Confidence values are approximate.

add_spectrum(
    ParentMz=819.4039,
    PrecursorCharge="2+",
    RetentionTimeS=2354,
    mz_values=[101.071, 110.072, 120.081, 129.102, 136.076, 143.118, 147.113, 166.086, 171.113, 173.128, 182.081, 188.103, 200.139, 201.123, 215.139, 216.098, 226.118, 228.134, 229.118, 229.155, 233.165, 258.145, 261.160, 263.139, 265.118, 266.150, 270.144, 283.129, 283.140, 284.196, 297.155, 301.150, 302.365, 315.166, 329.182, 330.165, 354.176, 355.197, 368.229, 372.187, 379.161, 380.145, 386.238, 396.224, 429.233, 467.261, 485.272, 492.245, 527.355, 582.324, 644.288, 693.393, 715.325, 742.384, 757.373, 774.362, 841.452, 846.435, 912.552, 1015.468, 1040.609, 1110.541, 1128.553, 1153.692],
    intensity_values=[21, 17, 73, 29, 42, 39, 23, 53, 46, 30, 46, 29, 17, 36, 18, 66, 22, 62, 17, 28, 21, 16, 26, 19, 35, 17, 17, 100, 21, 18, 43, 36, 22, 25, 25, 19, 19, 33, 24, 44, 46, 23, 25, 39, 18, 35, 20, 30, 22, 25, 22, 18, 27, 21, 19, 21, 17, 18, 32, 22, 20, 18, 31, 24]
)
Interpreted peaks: 136.08 imm Y | 143.12 a2 | 171.11 b2 | 182.08 y1 | 188.10 NT-CO internal | 200.14 a3 | 216.10 NT internal | 228.13 b3 | 258.15 LGS internal | 265.12 y2-H2O | 283.13 y2 | 284.20 GIL internal | 297.16 b4-H2O | 315.17 b4 | 329.18 LNT internal | 355.20 PSGI internal | 379.16 y3-H2O | 380.15 y3-NH3 | 396.22 b5-H2O | 467.26 b6-H2O | 485.27 b6 | 492.25 y4-H2O | 582.32 PSGILN internal | 774.36 b9 | 846.44 y8-H2O | 1015.47 b12 | 1110.54 b13-H2O | 1128.55 b13
Sequence: GLGSVASSDPSGILNTY (99%)
Elemental formula: C70H112N18O27 | Precursor error: -0.7 ppm | Cleavages seen: 9 of 16 | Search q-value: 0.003 | Protein: LPS-assembly protein LptD (lptD, Q5ZYR4) | Residues: 812-828 | Observed mass: 1636.793 Da | Peptide ends: one end was not made by the enzyme | Residues the ladder does not order: G1-L2, V5-A6, S7-D9, P10-G12, L14-N15

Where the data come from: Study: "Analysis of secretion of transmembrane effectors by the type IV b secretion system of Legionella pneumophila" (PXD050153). Sample from Legionella pneumophila. Digestion of the proteins employed trypsin. Setup: Q Exactive, HCD.